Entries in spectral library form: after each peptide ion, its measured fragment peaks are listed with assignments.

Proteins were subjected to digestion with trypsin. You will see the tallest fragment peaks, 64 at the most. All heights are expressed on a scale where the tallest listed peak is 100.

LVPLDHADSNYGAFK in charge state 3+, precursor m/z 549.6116
pic 101.071 / 19
pic 110.071 / 16 [immonium H]
pic 116.070 / 1
pic 120.081 / 19 [immonium F]
pic 129.095 / 36
pic 132.101 / 6
pic 136.075 / 11 [immonium Y]
pic 147.103 / 15
pic 159.090 / 2
pic 174.158 / 8
pic 181.087 / 2
pic 183.148 / 12
pic 185.162 / 21 [a2]
pic 213.118 / 12
pic 216.104 / 4
pic 219.150 / 4
pic 229.155 / 100
pic 233.166 / 3
pic 237.124 / 1
pic 241.082 / 19
pic 244.098 / 16
pic 251.139 / 2
pic 258.112 / 11
pic 261.140 / 3
pic 285.213 / 2
pic 294.179 / 5 [y2]
pic 339.193 / 4
pic 341.147 / 3
pic 355.124 / 10
pic 369.141 / 23
pic 373.135 / 7
pic 386.167 / 3
pic 390.158 / 2
pic 422.243 / 4 [y4]
pic 435.235 / 2
pic 438.188 / 6
pic 449.126 / 2
pic 484.168 / 17
pic 501.195 / 14
pic 505.365 / 5
pic 534.269 / 2 [int. PLDHA]
pic 559.182 / 2
pic 577.191 / 4
pic 585.308 / 3 [y5]
pic 612.228 / 10
pic 629.251 / 3
pic 706.246 / 2
pic 741.269 / 13
pic 773.411 / 7
pic 786.385 / 3 [y7]
pic 837.421 / 4
pic 844.449 / 2
pic 850.406 / 9
pic 882.577 / 3
pic 901.405 / 6 [y8]
pic 972.443 / 8 [y9]
pic 1070.481 / 2
pic 1109.503 / 5 [y10]
pic 1109.514 / 3
pic 1141.490 / 4
pic 1224.552 / 3 [y11]
pic 1337.615 / 5 [y12]
pic 1434.666 / 16 [y13]
pic 1434.674 / 3
Assignment confidence: 99%

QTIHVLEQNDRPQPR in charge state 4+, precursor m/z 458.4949
pic 102.053 / 8
pic 110.071 / 28 [immonium H]
pic 112.087 / 4 [immonium R-NH3]
pic 120.081 / 3
pic 129.088 / 9
pic 130.055 / 3
pic 136.076 / 2
pic 143.118 / 2
pic 147.095 / 3
pic 156.076 / 2
pic 175.119 / 5 [y1]
pic 187.145 / 3 [int. TI-CO]
pic 201.124 / 3
pic 209.140 / 6 [int. HV-CO]
pic 212.106 / 4 [b2-H2O]
pic 215.140 / 2 [int. TI]
pic 217.629 / 6
pic 221.104 / 2
pic 223.155 / 3 [int. IH-CO]
pic 226.119 / 2 [int. PQ]
pic 237.135 / 4 [int. HV]
pic 251.151 / 5 [int. IH]
pic 255.144 / 6 [y2-NH3]
pic 267.164 / 2
pic 272.173 / 6 [y2]
pic 279.134 / 4
pic 307.178 / 4
pic 331.507 / 3
pic 350.218 / 3 [int. IHV]
pic 352.199 / 2 [int. TIH]
pic 362.184 / 2
pic 402.549 / 3
pic 418.259 / 2
pic 435.236 / 10
pic 447.217 / 2
pic 449.740 / 3
pic 462.247 / 10 [b4-H2O]
pic 463.231 / 38 [b4-NH3]
pic 480.259 / 3 [b4]
pic 511.247 / 3
pic 517.365 / 9
pic 534.304 / 8
pic 553.375 / 8
pic 561.312 / 4 [b5-H2O]
pic 562.298 / 32 [b5-NH3]
pic 603.326 / 4
pic 649.370 / 5
pic 653.388 / 29 [y5]
pic 768.411 / 9 [y6]
pic 804.422 / 6 [b7-NH3]
pic 882.457 / 35 [y7]
pic 1010.515 / 40 [y8]
pic 1104.517 / 22
pic 1121.549 / 23 [y9-H2O]
pic 1139.556 / 63 [y9]
pic 1216.621 / 6
pic 1235.620 / 7 [y10-NH3]
pic 1252.640 / 100 [y10]
pic 1333.697 / 6 [y11-H2O]
pic 1351.708 / 62 [y11]
pic 1470.754 / 4 [y12-H2O]
pic 1488.770 / 68 [y12]
pic 1703.919 / 3
pic 1812.934 / 18
Assignment confidence: 99%

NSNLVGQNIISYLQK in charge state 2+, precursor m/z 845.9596
pic 103.123 / 3
pic 120.080 / 2
pic 129.101 / 8 [y1-H2O]
pic 136.075 / 1 [immonium Y]
pic 147.112 / 2 [y1]
pic 159.108 / 1
pic 174.156 / 8
pic 202.082 / 6 [b2]
pic 316.124 / 3 [b3]
pic 342.201 / 1
pic 429.209 / 4 [b4]
pic 483.257 / 1
pic 551.314 / 1 [y4]
pic 638.352 / 4 [y5]
pic 663.323 / 1
pic 689.331 / 1
pic 707.339 / 1
pic 729.349 / 3
pic 735.337 / 2
pic 751.431 / 2 [y6]
pic 753.336 / 1
pic 756.400 / 5
pic 774.409 / 100
pic 781.344 / 1
pic 800.387 / 1
pic 978.562 / 2 [y8]
pic 1163.643 / 9 [y10]
pic 1262.708 / 5 [y11]
Assignment confidence: 99%